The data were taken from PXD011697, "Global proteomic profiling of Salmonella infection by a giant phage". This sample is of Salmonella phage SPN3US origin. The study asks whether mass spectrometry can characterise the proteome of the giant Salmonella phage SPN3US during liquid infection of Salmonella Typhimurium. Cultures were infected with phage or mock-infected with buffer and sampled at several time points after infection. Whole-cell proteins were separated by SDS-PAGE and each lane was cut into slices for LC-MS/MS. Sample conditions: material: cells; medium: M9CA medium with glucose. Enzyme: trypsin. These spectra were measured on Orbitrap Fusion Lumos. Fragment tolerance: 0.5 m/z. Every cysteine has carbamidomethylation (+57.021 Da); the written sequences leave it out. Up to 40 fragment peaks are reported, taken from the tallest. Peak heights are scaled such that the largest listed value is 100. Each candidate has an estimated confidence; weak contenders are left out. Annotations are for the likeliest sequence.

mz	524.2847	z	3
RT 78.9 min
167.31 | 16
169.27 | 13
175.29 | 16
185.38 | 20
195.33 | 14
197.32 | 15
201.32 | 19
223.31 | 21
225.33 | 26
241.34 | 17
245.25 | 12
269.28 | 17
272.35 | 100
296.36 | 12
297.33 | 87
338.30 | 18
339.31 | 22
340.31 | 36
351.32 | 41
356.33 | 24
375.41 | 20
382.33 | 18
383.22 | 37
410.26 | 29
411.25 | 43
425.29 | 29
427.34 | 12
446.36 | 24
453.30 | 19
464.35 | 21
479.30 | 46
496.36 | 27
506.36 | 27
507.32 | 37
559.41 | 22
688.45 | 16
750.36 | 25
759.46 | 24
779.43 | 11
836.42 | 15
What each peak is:
y1 175.29
y2-17 245.25
y3 375.41
y4 446.36
y5 559.41
y6 688.45
y7 759.46
Ranked matches:
1. LVDAQDAVAELAISR | 45%
2. LVDAQDAVAELALSR | 45%
Mass alone cannot separate the I and L versions.